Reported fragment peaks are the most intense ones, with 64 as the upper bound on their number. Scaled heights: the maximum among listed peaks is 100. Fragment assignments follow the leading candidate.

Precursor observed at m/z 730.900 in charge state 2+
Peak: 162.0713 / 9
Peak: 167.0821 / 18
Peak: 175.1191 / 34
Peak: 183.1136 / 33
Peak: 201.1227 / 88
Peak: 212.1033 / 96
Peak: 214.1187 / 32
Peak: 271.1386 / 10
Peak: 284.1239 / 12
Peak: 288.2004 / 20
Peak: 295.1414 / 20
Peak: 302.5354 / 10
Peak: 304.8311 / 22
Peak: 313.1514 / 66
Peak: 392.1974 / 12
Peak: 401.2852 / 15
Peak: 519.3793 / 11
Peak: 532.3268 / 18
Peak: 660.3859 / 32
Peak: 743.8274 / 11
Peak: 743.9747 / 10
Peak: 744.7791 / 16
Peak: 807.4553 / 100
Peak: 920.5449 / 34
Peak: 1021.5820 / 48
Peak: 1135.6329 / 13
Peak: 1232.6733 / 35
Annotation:
m/z 175.1191: y1
m/z 288.2004: y2
m/z 401.2852: y3
m/z 532.3268: y4
m/z 660.3859: y5
m/z 807.4553: y6
m/z 920.5449: y7
m/z 1021.5820: y8
m/z 1135.6329: y9
m/z 1232.6733: y10
m/z 201.1227: a2
m/z 212.1033: int PN
m/z 295.1414: int PNT-H2O
m/z 313.1514: int PNT
Candidate peptides:
#1 EVPNTLFQMLLR - 99%
Modified residues: none
Molecular formula: C66H109N17O18S
Calculated mass: 1459.7857 Da
Bonds covered: 10 of 11
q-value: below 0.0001
Precursor neutral mass: 1459.785 Da
Order taken from the database: E1-V2

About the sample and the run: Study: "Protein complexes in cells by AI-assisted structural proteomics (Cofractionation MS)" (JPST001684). Source organism: Bacillus subtilis subsp. subtilis str. 168. Conditions of this sample: strain: 168. The protease used was trypsin. The spectra were recorded on Q Exactive.